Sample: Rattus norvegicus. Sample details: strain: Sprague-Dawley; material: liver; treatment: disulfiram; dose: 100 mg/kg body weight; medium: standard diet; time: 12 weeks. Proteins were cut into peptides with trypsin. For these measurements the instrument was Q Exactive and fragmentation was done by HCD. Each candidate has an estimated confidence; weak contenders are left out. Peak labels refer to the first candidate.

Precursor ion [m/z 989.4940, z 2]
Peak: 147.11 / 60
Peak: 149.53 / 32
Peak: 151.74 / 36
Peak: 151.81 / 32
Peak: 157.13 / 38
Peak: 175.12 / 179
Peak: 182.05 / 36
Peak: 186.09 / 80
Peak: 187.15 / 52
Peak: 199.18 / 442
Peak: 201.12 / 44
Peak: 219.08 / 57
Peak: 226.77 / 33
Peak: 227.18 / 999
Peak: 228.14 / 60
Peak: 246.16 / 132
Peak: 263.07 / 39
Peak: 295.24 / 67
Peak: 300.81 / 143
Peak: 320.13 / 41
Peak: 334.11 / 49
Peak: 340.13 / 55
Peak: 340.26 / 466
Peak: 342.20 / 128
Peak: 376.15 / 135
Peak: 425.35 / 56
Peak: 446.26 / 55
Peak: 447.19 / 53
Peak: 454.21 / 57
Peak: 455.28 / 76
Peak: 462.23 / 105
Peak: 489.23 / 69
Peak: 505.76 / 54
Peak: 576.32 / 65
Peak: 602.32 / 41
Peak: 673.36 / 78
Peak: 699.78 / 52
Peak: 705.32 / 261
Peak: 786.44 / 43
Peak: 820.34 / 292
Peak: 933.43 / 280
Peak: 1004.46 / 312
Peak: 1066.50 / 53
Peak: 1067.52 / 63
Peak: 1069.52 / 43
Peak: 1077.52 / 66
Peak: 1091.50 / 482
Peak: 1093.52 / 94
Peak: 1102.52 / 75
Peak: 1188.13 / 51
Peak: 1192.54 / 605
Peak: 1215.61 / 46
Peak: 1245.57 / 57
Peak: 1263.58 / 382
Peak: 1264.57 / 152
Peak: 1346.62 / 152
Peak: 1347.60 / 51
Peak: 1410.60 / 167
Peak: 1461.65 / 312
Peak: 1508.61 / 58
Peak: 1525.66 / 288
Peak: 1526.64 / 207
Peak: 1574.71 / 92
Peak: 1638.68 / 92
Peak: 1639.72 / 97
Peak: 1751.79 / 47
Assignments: y(1) +R 175.12; y(2) +A 246.16; y(4) +SE 462.23; y(6) +NE 705.32; y(7) +D 820.34; y(8) +L 933.43; y(9) +A 1004.46; y(10) +S 1091.50; y(11) +T 1192.54; y(12) +A 1263.58; y(13) +M[Oxidation] 1410.60; y(14) +D 1525.66; y(16) +LL 1751.79; b(2) +IL 227.18; b(3) +L 340.26; b(7) 786.44; y(12)-H2O 1245.57; y(13)-CH4SO 1346.62; y(14)-CH4SO 1461.65; y(14)-NH3 1508.61; a(2) 199.18; internal-M[Oxidation]A 219.08; internal-DM[Oxidation] 263.07; internal-DM[Oxidation]A 334.11; internal-LLD 342.20; internal-LDM[Oxidation] 376.15; internal-LDM[Oxidation]A 447.19; internal-LLLD 455.28; internal-LLDM[Oxidation] 489.23
Candidate: ILLLDM[Oxidation]ATSALDNESEAR
Match confidence: 99%
Modifications: oxidation on M6
Elemental formula: C82H140N22O32S
Error: +0.5 ppm
Intensity explained: 73%
Order not shown by the fragments: N13-E14, S15-E16